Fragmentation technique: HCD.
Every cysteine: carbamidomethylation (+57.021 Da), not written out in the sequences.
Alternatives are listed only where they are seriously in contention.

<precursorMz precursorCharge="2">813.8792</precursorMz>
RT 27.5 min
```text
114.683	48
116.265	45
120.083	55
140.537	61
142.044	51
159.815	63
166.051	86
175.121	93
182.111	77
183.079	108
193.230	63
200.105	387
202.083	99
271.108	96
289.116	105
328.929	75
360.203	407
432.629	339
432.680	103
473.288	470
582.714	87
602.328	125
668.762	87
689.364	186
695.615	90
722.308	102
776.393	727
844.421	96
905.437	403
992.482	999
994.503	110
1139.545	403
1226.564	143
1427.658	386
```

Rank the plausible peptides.
AQSNSFSESSELGQR
Reliability: 99%
Also possible: none in contention

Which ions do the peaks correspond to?
immonium F 120.083
y1 175.121
b2-NH3 183.079
b2 200.105
internal SN 202.083
internal SNS-H2O 271.108
internal SNS 289.116
y3 360.203
y4 473.288
y5 602.328
y6 689.364
b7 722.308
y7 776.393
y8 905.437
y9 992.482
y10 1139.545
y11 1226.564
y13 1427.658

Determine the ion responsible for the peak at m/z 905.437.
At m/z 905.437: y8, corresponding to the last 8 residues (ESSELGQR), charge 1+.

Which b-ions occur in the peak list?
b2 and b7.